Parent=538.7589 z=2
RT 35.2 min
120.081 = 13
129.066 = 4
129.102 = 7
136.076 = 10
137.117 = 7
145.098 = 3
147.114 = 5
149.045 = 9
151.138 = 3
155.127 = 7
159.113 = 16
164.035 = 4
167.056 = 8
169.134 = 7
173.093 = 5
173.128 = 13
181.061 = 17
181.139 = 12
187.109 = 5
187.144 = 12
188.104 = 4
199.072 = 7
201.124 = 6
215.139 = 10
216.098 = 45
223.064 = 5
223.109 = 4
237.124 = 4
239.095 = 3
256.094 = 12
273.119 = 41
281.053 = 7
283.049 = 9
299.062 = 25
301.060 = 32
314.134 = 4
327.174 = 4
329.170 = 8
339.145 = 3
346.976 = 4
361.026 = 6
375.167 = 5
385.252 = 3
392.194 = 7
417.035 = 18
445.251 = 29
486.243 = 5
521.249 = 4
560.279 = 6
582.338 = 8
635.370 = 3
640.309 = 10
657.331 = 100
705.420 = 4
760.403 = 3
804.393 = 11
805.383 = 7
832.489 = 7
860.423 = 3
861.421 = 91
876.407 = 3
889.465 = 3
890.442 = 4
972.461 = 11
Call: SQGFPDTYR(+6)
P(correct): 99%
Other contenders: none in contention
PTMs: a heavy SILAC label on R9
Elemental formula: C41[13C]6H67N13O16
Monoisotopic mass: 1075.5030 Da
Error: +0.2 ppm
Intensity explained: 56%
Cleavages seen: 6 of 8
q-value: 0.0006
Protein's organism: Homo sapiens
Precursor neutral mass: 1075.503 Da
Residues the ladder does not order: S1-Q2, T7-Y8
Peak labels: {"657.331": "y5", "861.421": "y7", "216.098": "b2", "273.119": "b3", "445.251": "y3", "120.081": "F immonium", "256.094": "b3-17", "181.139": "y1", "804.393": "y6", "972.461": "y8-17", "640.309": "y5-17", "136.076": "Y immonium", "329.170": "y5^2", "199.072": "b2-17", "560.279": "y4", "486.243": "y8-18^2", "314.134": "PDT internal", "188.104": "a2", "327.174": "y2-17"}

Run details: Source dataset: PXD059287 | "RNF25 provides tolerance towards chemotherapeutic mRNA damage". The biological material was derived from Homo sapiens. Recorded for this sample: strain: HAP1; material: cells; dose: 5 µM; time: 4 hours; extract: diGly (ubiquitin remnant) peptide enrichment. Cleavage enzyme: trypsin. The spectra come from Q Exactive Plus, and fragmentation was by HCD.